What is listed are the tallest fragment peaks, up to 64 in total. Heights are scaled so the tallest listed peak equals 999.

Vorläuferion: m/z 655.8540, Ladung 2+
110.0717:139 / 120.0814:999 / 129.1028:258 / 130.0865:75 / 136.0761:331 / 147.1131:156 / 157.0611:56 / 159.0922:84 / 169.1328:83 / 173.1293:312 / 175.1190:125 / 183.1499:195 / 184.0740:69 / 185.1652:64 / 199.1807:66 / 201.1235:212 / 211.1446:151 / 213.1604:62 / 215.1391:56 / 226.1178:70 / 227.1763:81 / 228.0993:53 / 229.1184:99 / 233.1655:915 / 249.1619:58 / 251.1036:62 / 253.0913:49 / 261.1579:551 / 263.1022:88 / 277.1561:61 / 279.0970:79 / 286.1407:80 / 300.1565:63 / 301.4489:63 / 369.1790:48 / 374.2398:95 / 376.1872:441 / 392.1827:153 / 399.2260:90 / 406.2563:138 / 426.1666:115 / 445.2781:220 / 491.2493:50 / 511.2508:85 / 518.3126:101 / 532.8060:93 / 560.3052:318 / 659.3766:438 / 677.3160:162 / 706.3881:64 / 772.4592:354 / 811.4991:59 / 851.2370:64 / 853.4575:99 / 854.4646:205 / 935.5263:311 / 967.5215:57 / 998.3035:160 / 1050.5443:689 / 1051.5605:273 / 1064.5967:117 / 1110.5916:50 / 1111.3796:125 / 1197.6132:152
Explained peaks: 120.0814 (imm(F)), 129.1028 (y1-H2O), 130.0865 (y1-NH3), 136.0761 (imm(Y)), 147.1131 (y1), 185.1652 (internal LV-CO), 213.1604 (internal LV), 233.1655 (a2), 249.1619 (internal YL-CO), 251.1036 (internal DY-CO), 261.1579 (b2), 263.1022 (internal FD), 277.1561 (internal YL), 279.0970 (internal DY), 286.1407 (internal VDA), 300.1565 (internal DAI), 374.2398 (y3), 376.1872 (b3), 392.1827 (internal DYL), 399.2260 (internal LVDA), 426.1666 (internal FDY), 445.2781 (y4), 491.2493 (internal DYLV), 560.3052 (y5), 659.3766 (y6), 772.4592 (y7), 935.5263 (y8), 1050.5443 (b9), 1197.6132 (y10)
Interpretation: LFDYLVDAINK, firm
Chemical formula: C62H95N13O18
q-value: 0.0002
Protein match: Osteoclast-stimulating factor 1 (myo1eb, Q6PFT4)
Organism: Danio rerio

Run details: Origin (species): Danio rerio. The sample: material: gastrointestinal tract. enzyme=trypsin. Acquired on Q Exactive HF with HCD.